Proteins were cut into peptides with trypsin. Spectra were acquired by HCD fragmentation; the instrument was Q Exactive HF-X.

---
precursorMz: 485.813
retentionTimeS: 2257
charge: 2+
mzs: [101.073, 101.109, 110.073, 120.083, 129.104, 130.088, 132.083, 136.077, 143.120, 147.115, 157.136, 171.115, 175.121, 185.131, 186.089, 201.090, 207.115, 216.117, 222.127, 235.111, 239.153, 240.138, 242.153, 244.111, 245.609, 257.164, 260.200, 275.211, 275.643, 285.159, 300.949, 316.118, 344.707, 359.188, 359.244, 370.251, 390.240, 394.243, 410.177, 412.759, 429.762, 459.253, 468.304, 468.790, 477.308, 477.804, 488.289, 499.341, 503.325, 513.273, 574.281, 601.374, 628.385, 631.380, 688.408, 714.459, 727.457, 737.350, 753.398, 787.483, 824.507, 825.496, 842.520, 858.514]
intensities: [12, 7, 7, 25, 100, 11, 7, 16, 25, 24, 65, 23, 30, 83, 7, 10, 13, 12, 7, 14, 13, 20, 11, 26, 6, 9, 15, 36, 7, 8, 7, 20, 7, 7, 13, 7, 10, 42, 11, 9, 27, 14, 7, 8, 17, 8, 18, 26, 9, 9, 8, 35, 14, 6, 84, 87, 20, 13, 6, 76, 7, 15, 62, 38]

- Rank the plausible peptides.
  KQLLEAIR
Reliability: very strong

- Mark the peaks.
  y1+ = 175.12, y3+ = 359.24, y4+ = 488.29, y5+ = 601.37, y6+ = 714.46, y7+ = 842.52, b2+ = 257.16, b3+ = 370.25, y7-H2O+ = 824.51, y7-NH3+ = 825.50, y7-H2O++ = 412.76, b2-H2O+ = 239.15, b2-NH3+ = 240.14, b7-NH3++ = 390.24, a1+ = 101.11, immonium Q = 101.07

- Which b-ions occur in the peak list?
  b2 and b3.